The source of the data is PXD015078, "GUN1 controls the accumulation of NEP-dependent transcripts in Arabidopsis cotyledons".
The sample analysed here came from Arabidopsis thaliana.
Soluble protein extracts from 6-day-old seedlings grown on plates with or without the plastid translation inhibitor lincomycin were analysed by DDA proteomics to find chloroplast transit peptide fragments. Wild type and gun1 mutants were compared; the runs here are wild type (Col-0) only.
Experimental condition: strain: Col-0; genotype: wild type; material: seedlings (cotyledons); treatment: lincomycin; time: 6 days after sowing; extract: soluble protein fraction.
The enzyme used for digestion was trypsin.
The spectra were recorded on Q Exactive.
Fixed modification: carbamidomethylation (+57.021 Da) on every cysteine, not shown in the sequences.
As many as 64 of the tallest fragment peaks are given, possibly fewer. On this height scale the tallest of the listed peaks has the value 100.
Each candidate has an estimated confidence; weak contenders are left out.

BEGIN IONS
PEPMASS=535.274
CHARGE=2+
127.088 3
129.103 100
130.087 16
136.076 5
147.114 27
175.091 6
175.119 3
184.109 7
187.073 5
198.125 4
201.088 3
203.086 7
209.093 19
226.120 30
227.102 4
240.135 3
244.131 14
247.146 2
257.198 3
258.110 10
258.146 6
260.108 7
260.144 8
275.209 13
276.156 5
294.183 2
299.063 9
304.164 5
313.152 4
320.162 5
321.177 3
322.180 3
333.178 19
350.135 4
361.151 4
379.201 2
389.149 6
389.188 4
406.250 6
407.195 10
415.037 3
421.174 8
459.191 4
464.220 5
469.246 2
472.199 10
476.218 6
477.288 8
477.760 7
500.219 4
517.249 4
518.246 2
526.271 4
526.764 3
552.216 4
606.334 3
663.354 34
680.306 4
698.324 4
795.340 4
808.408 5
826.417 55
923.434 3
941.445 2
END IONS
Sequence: DKYGEAMKK (99%)
Modified residues: none; Formula: C46H76N12O15S; Explained intensity: 73%; Backbone bonds with an ion: 8 of 8; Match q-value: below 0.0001; Measured neutral mass: 1068.533 Da; Residues the ladder does not order: none
Peak labels:
129.103: y1-H2O
130.087: y1-NH3
136.076: immonium Y
147.114: y1
175.091: AM-CO internal
187.073: GE internal
201.088: EA internal
203.086: AM internal
226.120: b2-H2O
227.102: b2-NH3
244.131: b2
257.198: y2-H2O
258.110: GEA internal
260.144: MK internal
275.209: y2
350.135: YGE internal
379.201: a3
389.149: GEAM internal
389.188: b3-H2O
406.250: y3
407.195: b3
421.174: YGEA internal
464.220: b4
469.246: y8-NH3^2
477.288: y4
477.760: y8^2
526.271: prec-H2O^2
526.764: prec-NH3^2
606.334: y5
663.354: y6
795.340: b7
808.408: y7-H2O
826.417: y7
923.434: b8